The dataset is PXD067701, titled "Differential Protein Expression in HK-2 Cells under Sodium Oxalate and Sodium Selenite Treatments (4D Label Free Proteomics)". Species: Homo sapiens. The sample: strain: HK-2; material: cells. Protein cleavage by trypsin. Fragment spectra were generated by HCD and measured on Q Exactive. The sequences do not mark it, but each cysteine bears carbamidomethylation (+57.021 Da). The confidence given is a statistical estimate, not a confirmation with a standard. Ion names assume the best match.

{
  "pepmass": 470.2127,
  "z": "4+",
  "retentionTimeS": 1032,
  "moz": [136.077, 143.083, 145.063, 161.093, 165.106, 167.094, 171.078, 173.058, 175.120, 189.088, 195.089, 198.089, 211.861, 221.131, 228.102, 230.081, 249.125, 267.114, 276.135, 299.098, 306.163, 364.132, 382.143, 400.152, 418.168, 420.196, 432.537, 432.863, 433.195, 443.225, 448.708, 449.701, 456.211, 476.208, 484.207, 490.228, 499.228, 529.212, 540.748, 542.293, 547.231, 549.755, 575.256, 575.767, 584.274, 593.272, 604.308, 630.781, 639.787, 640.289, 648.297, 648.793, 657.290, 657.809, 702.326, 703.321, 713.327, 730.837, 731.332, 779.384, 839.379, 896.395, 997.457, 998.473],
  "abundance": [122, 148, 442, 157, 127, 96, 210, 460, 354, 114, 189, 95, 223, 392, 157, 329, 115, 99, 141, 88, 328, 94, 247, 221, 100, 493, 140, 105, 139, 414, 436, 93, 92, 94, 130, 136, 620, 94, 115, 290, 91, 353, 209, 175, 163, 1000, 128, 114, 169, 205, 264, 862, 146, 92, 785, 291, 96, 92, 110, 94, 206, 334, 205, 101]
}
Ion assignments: 175.12 is y1 +R, 306.16 is y2 +M, 443.23 is y3 +H, 542.29 is y4 +V, 702.33 is y5 +C, 839.38 is y6 +H, 420.20 is y6(2+), 448.71 is y7(2+) +G, 997.46 is y8 +T, 499.23 is y8(2+), 549.76 is y9(2+) +T, 593.27 is y10(2+) +S, 730.84 is y12(2+) +FQ, 173.06 is b2 +DG, 230.08 is b3 +G, 490.23 is y8-H2O(2+), 540.75 is y9-H2O(2+), 584.27 is y10-H2O(2+), 648.30 is y11-H2O(2+), 648.79 is y11-NH3(2+), 299.10 is b4-H2O, 400.15 is b5-H2O, 145.06 is a2, 161.09 is internal-ST-CO, 167.09 is internal-GH-CO, 171.08 is internal-ST-H2O, 189.09 is internal-ST, 195.09 is internal-GH, 221.13 is internal-TF-CO, 249.13 is internal-TF, 276.14 is internal-FQ, 731.33 is y12(2+) isotope
Likeliest peptide: DGGSTFQSTTGHCVHMR
Assignment confidence: 0.99
Close rivals: -
Monoisotopic mass: 1876.7945 Da
Error: +14.5 ppm
Matched intensity: 69%
Precursor neutral mass: 1876.822 Da
Termini: one end was not made by the enzyme